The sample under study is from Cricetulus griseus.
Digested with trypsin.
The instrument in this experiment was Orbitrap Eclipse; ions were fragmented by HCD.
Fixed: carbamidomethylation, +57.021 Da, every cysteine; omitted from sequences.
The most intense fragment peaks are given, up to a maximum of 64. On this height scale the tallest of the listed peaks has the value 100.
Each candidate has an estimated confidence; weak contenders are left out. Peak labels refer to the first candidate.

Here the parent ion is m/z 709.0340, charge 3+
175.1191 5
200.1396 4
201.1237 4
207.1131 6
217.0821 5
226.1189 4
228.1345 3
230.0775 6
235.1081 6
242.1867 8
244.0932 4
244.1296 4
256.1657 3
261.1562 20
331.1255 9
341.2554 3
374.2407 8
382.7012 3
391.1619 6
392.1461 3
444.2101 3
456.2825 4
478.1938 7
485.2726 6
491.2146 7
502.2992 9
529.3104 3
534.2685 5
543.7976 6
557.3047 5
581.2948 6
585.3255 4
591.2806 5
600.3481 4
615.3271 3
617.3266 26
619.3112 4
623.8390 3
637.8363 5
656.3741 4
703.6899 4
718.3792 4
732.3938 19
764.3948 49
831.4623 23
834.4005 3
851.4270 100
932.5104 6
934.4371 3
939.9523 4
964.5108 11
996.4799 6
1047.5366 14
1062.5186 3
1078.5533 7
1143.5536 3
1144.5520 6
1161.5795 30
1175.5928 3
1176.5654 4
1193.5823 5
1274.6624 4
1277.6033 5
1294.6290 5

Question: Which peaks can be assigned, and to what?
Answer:
- y_2 +NK, 261.1562
- y_3 +I, 374.2407
- y_4 +Q, 502.2992
- y_5 +D, 617.3266
- y_6 +F, 764.3948
- y_6++, 382.7012
- y_7 +S, 851.4270
- y_8 +L, 964.5108
- y_9 +N, 1078.5533
- y_10 +D, 1193.5823
- y_11 +T, 1294.6290
- b_2 +IK, 242.1867
- b_3 +V, 341.2554
- b_4 +D, 456.2825
- b_5 +E, 585.3255
- b_6 +F, 732.3938
- b_7 +V, 831.4623
- b_8 +T, 932.5104
- b_9 +D, 1047.5366
- b_10 +N, 1161.5795
- b_10++, 581.2948
- b_11 +L, 1274.6624
- b_11++, 637.8363
- y_2-NH3, 244.1296
- y_4-NH3, 485.2726
- y_7-NH3, 834.4005
- y_10-NH3, 1176.5654
- y_11-NH3, 1277.6033
- b_10-NH3, 1144.5520
- int NL-CO, 200.1396
- int VT, 201.1237
- int SF-CO, 207.1131
- int TD, 217.0821
- int NL, 228.1345
- int DN, 230.0775
- int SF, 235.1081
- int DQ, 244.0932
- int TDN, 331.1255
- int FDQ, 391.1619
- int DEF, 392.1461
- int TDNL, 444.2101
- int SFDQ, 478.1938
- int VDEF, 491.2146

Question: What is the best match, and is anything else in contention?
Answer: IKVDEFVTDNLSFDQINK
ID confidence: almost certain, 99%

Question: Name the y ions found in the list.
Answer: y2, y3, y4, y5, y6, y7, y8, y9, y10 and y11.

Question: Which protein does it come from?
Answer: S-(hydroxymethyl)glutathione dehydrogenase (Adh5, A0A061ILB4), residues 340 to 357.